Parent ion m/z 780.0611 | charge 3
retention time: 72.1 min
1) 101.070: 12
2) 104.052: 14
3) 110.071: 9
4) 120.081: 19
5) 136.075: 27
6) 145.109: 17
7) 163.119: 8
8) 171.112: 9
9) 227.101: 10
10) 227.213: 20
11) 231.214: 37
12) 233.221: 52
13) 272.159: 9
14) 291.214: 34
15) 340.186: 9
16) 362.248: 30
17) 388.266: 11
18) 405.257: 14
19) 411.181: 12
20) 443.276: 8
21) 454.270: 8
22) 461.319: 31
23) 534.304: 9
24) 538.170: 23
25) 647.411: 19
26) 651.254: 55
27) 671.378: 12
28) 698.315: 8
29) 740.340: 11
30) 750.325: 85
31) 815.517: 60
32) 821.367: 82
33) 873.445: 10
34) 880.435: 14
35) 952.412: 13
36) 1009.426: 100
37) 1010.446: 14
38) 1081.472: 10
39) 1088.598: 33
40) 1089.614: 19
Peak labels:
| m/z | ion |
|---|---|
| 291.21 | y1 +K(+144.10) |
| 362.25 | y2 +A |
| 461.32 | y3 +V |
| 647.41 | y5 +SV |
| 815.52 | y7 +PA |
| 1088.60 | y10 +GDT |
| 538.17 | b3 +(+144.10)-C(+45.99)DE |
| 651.25 | b4 +L |
| 750.33 | b5 +V |
| 821.37 | b6 +A |
| 952.41 | b7 +M |
| 1009.43 | b8 +G |
| 171.11 | internal VA |
| 104.05 | imm. M |
| 145.11 | intact tag |
Top hit: (+144.10)-C(+45.99)DELVAMGAAVGDTPASVVAK(+144.10)
Estimated confidence: 0.99
Theoretical neutral mass: 2337.1622 Da | Precursor error: -0.3 ppm | Intensity explained: 62% | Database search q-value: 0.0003 | Observed mass: 2337.161 Da | Residues whose order the peaks leave open: C1-E3, A9-V11, G12-T14, P15-A16, S17-V18

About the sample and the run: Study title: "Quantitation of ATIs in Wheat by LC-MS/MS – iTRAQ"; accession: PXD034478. Organisms in this study: Triticum aestivum and Triticum turgidum subsp. durum. Recorded for this sample: material: wholemeal flour (grain); extract: total extractable protein (50% 1-propanol, Tris-HCl, DTT), tryptic peptides; itraq mix: control cultivar (114, 116) and ATI-silenced line (115, 117). The proteins had been digested by trypsin. Instrument = Q Exactive HF.